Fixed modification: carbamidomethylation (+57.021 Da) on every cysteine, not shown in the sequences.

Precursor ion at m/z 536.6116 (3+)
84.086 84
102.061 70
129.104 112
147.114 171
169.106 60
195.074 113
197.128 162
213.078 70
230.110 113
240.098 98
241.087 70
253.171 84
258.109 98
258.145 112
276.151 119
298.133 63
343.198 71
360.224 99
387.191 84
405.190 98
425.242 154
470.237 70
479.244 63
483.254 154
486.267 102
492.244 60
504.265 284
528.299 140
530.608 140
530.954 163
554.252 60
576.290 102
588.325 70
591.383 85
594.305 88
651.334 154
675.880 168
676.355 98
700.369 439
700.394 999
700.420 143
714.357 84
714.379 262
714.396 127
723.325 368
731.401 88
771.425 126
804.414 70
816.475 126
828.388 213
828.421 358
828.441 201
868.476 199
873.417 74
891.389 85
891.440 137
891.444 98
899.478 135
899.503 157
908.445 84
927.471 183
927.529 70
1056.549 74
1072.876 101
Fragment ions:
147.114  y1
230.110  a2
240.098  b2-H2O
241.087  b2-NH3
258.109  b2
258.145  y2-H2O
276.151  y2
387.191  y3-H2O
425.242  internal PVVE
483.254  b4
504.265  y4
530.608  parent-H2O+++
675.880  y12++
700.394  y6
723.325  b6-NH3
771.425  y7
804.414  parent++
868.476  y8
908.445  b8
Peptide call: QEPKQEPAPVVEEK (prob. 99%)
Formula: C70H114N18O25 | Theoretical neutral mass: 1606.8203 Da | Mass error: -4.5 ppm | Explained intensity: 40% | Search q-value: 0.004 | Observed mass: 1606.813 Da

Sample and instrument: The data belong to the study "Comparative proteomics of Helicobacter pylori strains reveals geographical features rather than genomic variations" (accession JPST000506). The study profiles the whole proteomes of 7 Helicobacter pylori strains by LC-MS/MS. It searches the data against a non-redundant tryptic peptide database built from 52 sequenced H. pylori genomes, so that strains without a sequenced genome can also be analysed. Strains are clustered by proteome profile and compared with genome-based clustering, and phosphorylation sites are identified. Experimental condition: organism: Helicobacter pylori. The protease here was trypsin.